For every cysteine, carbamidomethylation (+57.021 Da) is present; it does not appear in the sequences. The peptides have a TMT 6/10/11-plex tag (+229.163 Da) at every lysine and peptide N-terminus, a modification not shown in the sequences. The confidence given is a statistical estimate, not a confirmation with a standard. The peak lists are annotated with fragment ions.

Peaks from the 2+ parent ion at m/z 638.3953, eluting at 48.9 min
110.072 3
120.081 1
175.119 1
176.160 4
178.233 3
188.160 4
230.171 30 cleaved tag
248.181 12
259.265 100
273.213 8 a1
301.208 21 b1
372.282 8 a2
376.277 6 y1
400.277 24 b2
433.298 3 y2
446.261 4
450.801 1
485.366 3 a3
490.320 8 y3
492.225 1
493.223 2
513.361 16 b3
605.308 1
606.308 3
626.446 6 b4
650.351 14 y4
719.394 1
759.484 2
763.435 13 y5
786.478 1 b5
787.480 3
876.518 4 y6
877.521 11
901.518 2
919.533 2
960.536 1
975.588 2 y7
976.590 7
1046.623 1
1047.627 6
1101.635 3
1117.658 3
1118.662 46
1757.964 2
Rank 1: AVILCGGK (confidence 99%)
PTMs: only the fixed ones
Molecular formula: C51[13C]8H104N12[15N]2O14S
Error: -2.0 ppm
Explained intensity: 43%
Bonds covered: 7 of 7
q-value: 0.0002
Source protein: Probable glucose-1-phosphate cytidylyltransferase (yfnH, O06486)
Measured neutral mass: 1274.776 Da
Stretches of unproven order: none

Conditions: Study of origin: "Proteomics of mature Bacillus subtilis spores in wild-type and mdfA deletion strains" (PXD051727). Source organism: Bacillus subtilis PY79. Sample conditions: strain: PY79; material: mature spores; extract: high pH reversed-phase peptide fraction; fraction: 7. The proteins underwent trypsin digestion. Spectrometer: Orbitrap Fusion.